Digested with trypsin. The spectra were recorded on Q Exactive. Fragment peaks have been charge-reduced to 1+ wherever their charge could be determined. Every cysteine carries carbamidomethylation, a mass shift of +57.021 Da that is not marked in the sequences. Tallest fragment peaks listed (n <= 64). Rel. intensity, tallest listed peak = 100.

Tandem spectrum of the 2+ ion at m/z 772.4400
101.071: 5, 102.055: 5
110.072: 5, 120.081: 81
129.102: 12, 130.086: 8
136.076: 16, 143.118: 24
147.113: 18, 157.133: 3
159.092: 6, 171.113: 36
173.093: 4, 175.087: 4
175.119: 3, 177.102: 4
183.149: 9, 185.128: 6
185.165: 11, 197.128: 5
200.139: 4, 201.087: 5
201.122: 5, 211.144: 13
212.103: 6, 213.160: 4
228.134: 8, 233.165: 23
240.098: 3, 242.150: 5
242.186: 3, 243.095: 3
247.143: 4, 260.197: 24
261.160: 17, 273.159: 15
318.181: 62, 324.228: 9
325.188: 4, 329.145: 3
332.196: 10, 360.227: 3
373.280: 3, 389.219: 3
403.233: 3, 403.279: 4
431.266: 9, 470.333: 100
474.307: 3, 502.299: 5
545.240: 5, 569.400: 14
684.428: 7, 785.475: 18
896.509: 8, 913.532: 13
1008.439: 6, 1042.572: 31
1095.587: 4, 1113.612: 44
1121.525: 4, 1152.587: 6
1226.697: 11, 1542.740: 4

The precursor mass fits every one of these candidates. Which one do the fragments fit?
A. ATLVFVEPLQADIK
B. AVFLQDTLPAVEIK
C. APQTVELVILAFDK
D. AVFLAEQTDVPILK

D

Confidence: 99%
Peak labels: {"147.113": "y1", "260.197": "y2", "373.280": "y3", "470.333": "y4", "569.400": "y5", "684.428": "y6", "785.475": "y7", "913.532": "y8", "1042.572": "y9", "1113.612": "y10", "1226.697": "y11", "171.113": "b2", "318.181": "b3", "431.266": "b4", "502.299": "b5", "129.102": "y1-H2O", "130.086": "y1-NH3", "242.186": "y2-H2O", "896.509": "y8-NH3", "143.118": "a2", "474.307": "a5", "157.133": "int. LA-CO", "173.093": "int. AE-CO", "183.149": "int. PI-CO", "185.128": "int. LA", "197.128": "int. VP", "201.087": "int. AE", "211.144": "int. PI", "233.165": "int. FL-CO", "247.143": "int. VF", "261.160": "int. FL", "324.228": "int. PIL", "329.145": "int. AEQ", "332.196": "int. FLA", "360.227": "int. VFL", "101.071": "immonium Q", "102.055": "immonium E", "120.081": "immonium F"}